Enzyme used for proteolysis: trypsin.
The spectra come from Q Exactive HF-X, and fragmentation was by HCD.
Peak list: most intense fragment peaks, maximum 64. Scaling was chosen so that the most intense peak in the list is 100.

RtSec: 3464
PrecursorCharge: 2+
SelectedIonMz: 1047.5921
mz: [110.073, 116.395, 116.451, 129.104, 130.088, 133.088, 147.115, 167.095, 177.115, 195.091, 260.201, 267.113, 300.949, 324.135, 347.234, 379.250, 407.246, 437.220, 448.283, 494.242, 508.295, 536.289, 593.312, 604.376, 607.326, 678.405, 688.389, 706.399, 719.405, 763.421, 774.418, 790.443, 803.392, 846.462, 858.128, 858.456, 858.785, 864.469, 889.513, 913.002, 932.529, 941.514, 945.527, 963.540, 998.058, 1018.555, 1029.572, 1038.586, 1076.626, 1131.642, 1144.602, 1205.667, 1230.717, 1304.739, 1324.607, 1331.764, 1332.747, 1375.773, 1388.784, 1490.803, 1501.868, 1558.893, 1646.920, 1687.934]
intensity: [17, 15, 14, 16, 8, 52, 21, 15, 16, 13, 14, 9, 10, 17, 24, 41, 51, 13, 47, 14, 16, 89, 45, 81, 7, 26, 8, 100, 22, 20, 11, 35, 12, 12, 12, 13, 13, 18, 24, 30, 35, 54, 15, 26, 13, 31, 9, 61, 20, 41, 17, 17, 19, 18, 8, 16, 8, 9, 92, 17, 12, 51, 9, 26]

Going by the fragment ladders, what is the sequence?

A neutral mass of 2093.170 Da follows from the precursor at m/z 1047.5921 with charge 2+.

For the y series, read from the C-terminus and start from water plus a proton (19.018):
y1 147.115: +128.097 = K
y2 260.201: +113.086 = L/I
y3 347.234: +87.033 = S
y4 448.283: +101.049 = T
y? 604.376: +156.093 = a gap that may be R, or G + V (this step gives no order)
y? 719.405: +115.029 = D
y? 790.443: +71.038 = A
y? 889.513: +99.070 = V
y? 1018.555: +129.042 = E
y? 1131.642: +113.087 = L/I
y? 1230.717: +99.075 = V
y? 1331.764: +101.047 = T
y? 1388.784: +57.020 = G
y? 1501.868: +113.084 = L/I
y? 1558.893: +57.025 = G
y? 1687.934: +129.041 = E
Gap from the last y ion to MH+: 406.24 = a gap, left open

The b-ion series, read from the N-terminus, with a start of 1.007 (one proton):
b? 407.246: +406.239 = a gap, left open
b? 536.289: +129.043 = E
b? 593.312: +57.023 = G
b? 706.399: +113.087 = L/I
b? 763.421: +57.022 = G
b? 864.469: +101.048 = T
b? 963.540: +99.071 = V
b? 1076.626: +113.086 = L/I
b? 1205.667: +129.041 = E
b? 1304.739: +99.072 = V
b? 1375.773: +71.034 = A
b? 1490.803: +115.030 = D

That gives <gap 406.239>EGLGTVLEVAD<gap 156.093>TSLK; these steps do not settle the rest. Any L could be I.

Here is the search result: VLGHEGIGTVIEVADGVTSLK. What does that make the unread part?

406.239 Da is VLGH, whose residues add up to 406.233.
156.093 Da is GV, whose residues add up to 156.090.
Whole peptide: calculated 2093.137 Da, measured 2093.170.

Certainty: 0.99
Explained peaks:
y1: 147.12
y2: 260.20
y3: 347.23
y4: 448.28
y6: 604.38
y7: 719.41
y8: 790.44
y9: 889.51
y10: 1018.56
y11: 1131.64
y12: 1230.72
y13: 1331.76
y14: 1388.78
y15: 1501.87
y16: 1558.89
y17: 1687.93
y18²⁺: 913.00
y19²⁺: 941.51
y20²⁺: 998.06
b4: 407.25
b5: 536.29
b6: 593.31
b7: 706.40
b8: 763.42
b9: 864.47
b10: 963.54
b11: 1076.63
b12: 1205.67
b13: 1304.74
b14: 1375.77
b14²⁺: 688.39
b15: 1490.80
b16²⁺: 774.42
y1-H2O: 129.10
y1-NH3: 130.09
b9-H2O: 846.46
b10-H2O: 945.53
a4: 379.25
a5: 508.30
a7: 678.41
precursor-H2O²⁺: 1038.59
int. GH-CO: 167.10
int. GH: 195.09
int. HE: 267.11
int. GHE: 324.14
int. LGHE: 437.22
Imm-H: 110.07